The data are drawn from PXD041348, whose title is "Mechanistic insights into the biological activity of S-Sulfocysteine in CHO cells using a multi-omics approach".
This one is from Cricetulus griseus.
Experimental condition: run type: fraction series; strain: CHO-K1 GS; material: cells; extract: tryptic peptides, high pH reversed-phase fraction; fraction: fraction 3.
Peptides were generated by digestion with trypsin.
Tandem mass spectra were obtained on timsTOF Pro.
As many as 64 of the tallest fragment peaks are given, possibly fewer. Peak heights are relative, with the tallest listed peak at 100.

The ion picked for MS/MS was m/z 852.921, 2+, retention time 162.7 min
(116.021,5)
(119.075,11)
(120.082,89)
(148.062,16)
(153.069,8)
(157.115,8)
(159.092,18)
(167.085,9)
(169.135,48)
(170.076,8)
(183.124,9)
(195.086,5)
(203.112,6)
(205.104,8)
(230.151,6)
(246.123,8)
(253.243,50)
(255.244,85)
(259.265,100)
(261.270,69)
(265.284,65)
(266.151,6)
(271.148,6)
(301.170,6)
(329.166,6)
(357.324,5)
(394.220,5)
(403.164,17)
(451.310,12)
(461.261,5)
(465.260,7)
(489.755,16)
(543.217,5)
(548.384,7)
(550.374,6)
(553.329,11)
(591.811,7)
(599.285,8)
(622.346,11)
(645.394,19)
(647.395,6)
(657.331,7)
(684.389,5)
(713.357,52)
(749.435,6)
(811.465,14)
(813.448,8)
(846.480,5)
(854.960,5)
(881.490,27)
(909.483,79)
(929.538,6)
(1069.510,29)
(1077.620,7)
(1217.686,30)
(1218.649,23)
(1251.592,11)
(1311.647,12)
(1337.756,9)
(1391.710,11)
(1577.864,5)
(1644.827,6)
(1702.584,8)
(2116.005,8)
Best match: (tmtpro)-FTC(cam)PVC(cam)LEVFE (almost certain)
Mods: a TMTpro tag on the N-terminus, carbamidomethylation on C3 and carbamidomethylation on C6; Formula: C71[13C]7H118N14[15N]2O22S2; Bond coverage: 6 of 10; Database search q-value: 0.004; Peptide ends: one end was not made by the enzyme; Residues the ladder does not order: F1-T2, P4-V5, L7-E8, V9-F10
Labelled peaks:
120.082: imm(F)
148.062: y1
403.164: C(cam)LE internal
553.329: b2
599.285: PVC(cam)LE internal
713.357: b3
881.490: a5
909.483: b5
1069.510: b6
1311.647: b8